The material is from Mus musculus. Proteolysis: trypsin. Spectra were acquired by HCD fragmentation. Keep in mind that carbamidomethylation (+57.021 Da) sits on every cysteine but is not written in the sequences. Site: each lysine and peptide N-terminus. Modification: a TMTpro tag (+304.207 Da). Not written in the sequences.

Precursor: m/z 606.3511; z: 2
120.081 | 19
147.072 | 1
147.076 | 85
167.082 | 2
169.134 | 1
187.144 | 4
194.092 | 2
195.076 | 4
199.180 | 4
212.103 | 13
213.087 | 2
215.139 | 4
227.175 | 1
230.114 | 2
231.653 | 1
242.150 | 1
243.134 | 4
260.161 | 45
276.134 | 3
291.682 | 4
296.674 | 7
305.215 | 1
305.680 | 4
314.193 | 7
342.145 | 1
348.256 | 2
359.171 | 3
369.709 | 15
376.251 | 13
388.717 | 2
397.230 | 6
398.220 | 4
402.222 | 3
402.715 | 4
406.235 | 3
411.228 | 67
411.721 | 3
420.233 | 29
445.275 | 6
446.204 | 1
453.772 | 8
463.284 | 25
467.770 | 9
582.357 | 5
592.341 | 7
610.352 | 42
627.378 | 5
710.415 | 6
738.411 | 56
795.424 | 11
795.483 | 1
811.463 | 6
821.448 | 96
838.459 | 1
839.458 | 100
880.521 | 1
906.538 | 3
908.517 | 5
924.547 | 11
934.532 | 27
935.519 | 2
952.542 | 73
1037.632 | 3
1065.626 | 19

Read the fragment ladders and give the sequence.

Converting the precursor at m/z 606.3511 (2+) to neutral mass gives 1210.688 Da.

The b series is read from the N-terminus and starts from a proton (1.007):
b1 376.251: +375.244 = A with the terminal +304.21
b2 463.284: +87.033 = S
b3 610.352: +147.068 = F
b4 738.411: +128.059 = Q
b5 839.458: +101.047 = T
b6 952.542: +113.084 = L/I
b7 1065.626: +113.084 = L/I
End of the b ladder to MH+ - H2O: 128.06 = Q

The matched peptide reads ASFQTLIQ and has a calculated mass of 1210.688 Da. The mass differences alone cannot distinguish L from I.

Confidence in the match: 99%
Fragment assignments:
ion	m/z
b5	839.458
b5-H2O	821.448
y1	147.076
b6	952.542
b4	738.411
y2	260.161
b3	610.352
b6-H2O	934.532
b2	463.284
imm(F)	120.081
b7	1065.626
b1	376.251
internal QT-H2O	212.103
a6	924.547
b3-H2O	592.341
b2-H2O	445.275
a5	811.463
a4	710.415
a3	582.357
y2-NH3	243.134
internal TL-CO	187.144
internal TL	215.139
internal LI-CO	199.180
internal FQ	276.134
a7	1037.632
b6-NH3	935.519
a1	348.256
internal QT	230.114
internal LI	227.175
y2-H2O	242.150
intact tag	305.215